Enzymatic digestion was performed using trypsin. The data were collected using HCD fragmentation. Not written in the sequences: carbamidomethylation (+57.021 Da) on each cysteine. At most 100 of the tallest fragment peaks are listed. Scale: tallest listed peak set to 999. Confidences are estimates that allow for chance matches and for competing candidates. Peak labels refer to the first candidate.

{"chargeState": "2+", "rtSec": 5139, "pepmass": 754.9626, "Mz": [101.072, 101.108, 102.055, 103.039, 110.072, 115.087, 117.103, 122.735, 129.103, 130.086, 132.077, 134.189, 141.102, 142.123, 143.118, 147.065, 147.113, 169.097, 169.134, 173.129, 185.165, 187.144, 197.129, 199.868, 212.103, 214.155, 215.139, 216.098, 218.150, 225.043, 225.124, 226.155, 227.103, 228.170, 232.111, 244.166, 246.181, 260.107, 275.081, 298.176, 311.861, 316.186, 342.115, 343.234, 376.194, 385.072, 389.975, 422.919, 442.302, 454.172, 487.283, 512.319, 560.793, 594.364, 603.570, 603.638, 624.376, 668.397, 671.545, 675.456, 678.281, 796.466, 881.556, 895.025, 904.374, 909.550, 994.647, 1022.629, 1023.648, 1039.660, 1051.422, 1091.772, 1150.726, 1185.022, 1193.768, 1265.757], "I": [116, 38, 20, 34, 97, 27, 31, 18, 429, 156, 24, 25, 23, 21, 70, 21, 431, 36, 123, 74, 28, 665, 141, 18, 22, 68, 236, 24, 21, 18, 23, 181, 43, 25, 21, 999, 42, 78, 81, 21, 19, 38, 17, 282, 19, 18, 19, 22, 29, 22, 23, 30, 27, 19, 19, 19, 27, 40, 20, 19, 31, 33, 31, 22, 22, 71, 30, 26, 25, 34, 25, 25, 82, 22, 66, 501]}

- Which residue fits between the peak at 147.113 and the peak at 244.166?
  Measured gap 97.053 versus residue mass 97.053: a match to proline (P).

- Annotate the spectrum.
  101.072 → immonium Q
101.108 → immonium K
102.055 → a1
129.103 → y1-H2O
130.086 → y1-NH3
147.113 → y1
215.139 → a2
225.124 → b2-H2O
226.155 → y2-H2O
244.166 → y2
487.283 → y4
512.319 → b4
594.364 → b5-NH3
624.376 → b11-H2O++
796.466 → b7
881.556 → a8
909.550 → b8
1022.629 → b9
1150.726 → b10
1265.757 → b11

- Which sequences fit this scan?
  ELLRVGQLLKDPK - 99%